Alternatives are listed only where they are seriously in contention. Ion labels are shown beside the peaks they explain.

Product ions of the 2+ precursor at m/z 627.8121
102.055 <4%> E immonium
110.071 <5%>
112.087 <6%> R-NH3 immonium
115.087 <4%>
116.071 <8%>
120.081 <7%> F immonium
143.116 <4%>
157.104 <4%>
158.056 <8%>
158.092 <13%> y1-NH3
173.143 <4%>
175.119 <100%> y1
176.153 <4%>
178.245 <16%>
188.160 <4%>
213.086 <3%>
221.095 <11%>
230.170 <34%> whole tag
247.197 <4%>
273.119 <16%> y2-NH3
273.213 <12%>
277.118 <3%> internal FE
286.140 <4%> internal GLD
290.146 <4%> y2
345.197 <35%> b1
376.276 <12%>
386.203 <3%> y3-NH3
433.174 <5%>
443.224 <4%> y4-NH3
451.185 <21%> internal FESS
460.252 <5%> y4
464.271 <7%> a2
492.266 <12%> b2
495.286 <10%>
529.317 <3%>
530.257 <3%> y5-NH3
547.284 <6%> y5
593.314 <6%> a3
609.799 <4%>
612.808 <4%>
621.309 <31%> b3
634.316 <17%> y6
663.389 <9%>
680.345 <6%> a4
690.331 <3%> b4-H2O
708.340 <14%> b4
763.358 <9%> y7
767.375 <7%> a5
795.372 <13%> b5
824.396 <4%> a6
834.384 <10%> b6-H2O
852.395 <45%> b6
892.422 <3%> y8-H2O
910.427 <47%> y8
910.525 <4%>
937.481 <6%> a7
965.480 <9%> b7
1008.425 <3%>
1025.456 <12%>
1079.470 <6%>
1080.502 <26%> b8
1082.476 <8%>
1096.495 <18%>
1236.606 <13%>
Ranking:
  [TMT6plex]-DFESSGLDR - 99%
Modifications: a TMT 6/10/11-plex tag on the N-terminus; Molecular formula: C50[13C]4H84N13[15N]O20; Calculated mass: 1253.6091 Da; Mass error: +0.4 ppm; Backbone bonds with an ion: 8 of 8; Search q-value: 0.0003; Protein match: Tubulin-specific chaperone C (TBCC, Q15814); Protein's organism: Homo sapiens; Neutral mass: 1253.610 Da

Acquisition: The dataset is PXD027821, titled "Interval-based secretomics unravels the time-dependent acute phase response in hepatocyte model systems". Organism of origin: Homo sapiens. Recorded for this sample: material: secretome (cell culture supernatant). Proteolysis: trypsin. Instrument for these spectra: Q Exactive.